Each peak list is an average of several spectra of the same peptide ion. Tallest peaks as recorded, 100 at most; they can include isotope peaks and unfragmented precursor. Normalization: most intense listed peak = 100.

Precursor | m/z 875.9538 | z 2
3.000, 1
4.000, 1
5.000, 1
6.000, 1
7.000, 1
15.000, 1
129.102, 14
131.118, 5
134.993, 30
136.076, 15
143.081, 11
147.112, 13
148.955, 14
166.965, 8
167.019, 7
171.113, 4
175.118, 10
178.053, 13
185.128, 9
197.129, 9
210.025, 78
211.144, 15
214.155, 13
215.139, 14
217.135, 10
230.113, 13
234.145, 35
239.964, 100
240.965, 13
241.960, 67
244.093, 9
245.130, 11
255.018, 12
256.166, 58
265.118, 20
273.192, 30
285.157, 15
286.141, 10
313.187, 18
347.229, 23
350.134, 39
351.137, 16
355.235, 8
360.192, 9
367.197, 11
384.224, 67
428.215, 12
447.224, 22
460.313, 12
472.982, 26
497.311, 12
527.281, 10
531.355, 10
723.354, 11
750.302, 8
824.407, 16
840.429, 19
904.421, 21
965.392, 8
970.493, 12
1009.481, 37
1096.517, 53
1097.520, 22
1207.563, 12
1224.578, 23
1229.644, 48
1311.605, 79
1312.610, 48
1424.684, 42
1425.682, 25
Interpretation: AALQISQSGQTC[Dioxidation]ALLSK
Match confidence: confident
Next best: none found
Modified residues: dioxidation on C12
Formula: C72H127N21O27S
Calculated mass: 1749.8931 Da
Explained intensity: 21%
Protein: Succinate dehydrogenase flavoprotein subunit (sdhA, P0AC41)
Species: Escherichia coli
Interpreted peaks: [(147.11, "y1+"), (234.15, "y2+"), (347.23, "y3+"), (460.31, "y4+"), (531.36, "y5+"), (840.43, "y16++"), (143.08, "b2+"), (256.17, "b3+"), (384.22, "b4+"), (497.31, "b5+"), (129.10, "y1-H2O+"), (367.20, "b4-NH3+"), (313.19, "int. ALQ"), (355.24, "int. LQI")]

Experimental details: Sample from Escherichia coli. Fragmentation was carried out by HCD.